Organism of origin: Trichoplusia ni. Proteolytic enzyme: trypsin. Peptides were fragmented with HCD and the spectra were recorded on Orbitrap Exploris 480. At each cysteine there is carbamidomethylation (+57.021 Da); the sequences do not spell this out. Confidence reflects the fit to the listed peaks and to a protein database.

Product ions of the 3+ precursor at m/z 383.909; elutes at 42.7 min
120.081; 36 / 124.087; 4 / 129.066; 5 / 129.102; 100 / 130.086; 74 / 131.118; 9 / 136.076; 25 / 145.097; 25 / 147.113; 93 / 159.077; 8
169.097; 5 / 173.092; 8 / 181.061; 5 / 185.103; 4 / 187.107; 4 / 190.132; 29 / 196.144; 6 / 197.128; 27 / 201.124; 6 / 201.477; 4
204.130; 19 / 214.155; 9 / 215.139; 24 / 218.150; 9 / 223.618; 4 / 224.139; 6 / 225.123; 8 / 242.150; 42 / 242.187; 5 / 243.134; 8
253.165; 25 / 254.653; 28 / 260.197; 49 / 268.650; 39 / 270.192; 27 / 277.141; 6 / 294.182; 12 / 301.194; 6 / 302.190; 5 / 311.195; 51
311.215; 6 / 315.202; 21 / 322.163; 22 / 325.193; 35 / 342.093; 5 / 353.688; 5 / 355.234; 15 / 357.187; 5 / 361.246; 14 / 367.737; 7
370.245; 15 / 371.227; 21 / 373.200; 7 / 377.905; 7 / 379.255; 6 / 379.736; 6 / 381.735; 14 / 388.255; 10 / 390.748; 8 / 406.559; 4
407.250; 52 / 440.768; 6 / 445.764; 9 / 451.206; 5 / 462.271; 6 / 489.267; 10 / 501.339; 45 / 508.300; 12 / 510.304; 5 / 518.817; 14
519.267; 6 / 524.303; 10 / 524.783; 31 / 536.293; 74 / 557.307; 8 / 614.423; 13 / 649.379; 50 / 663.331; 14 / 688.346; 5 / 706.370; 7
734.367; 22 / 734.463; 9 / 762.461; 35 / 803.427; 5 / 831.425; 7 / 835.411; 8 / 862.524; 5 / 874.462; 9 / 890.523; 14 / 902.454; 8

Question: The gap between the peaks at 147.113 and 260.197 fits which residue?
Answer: Observed difference: 113.084. Matching residue: leucine or isoleucine (L/I). Residue mass: 113.084.

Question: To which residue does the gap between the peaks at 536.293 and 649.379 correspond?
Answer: Taking the difference yields 113.086, in agreement with leucine or isoleucine (L/I), residue mass 113.084.

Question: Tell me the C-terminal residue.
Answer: Lysine, K.

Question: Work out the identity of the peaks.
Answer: y1 +K = 147.113 | y2 +L = 260.197 | y3 +Q = 388.255 | y4 +L = 501.339 | y5 +I = 614.423 | y7++ +HE = 440.768 | y7+++ = 294.182 | y8++ +R = 518.817 | b2 +IR = 270.192 | b3 +H = 407.250 | b3++ = 204.130 | b4 +E = 536.293 | b4++ = 268.650 | b5 +I = 649.379 | b5++ = 325.193 | b6 +L = 762.461 | b6++ = 381.735 | b7 +Q = 890.523 | b7++ = 445.764 | y1-H2O = 129.102 | y1-NH3 = 130.086 | y2-H2O = 242.187 | y3-H2O = 370.245 | y3-NH3 = 371.227 | y8-NH3++ = 510.304 | b2-NH3 = 253.165 | b4-NH3 = 519.267 | a3 = 379.255 | a4 = 508.300 | a6 = 734.463 | a7 = 862.524 | prec-H2O+++ = 377.905 | int(LQ-CO) = 214.155 | int(EI-CO) = 215.139 | int(EI-H2O) = 225.123 | int(LQ) = 242.150 | int(EI) = 243.134 | int(ILQ) = 355.234

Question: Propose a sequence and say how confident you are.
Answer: IRHEILQLK (high)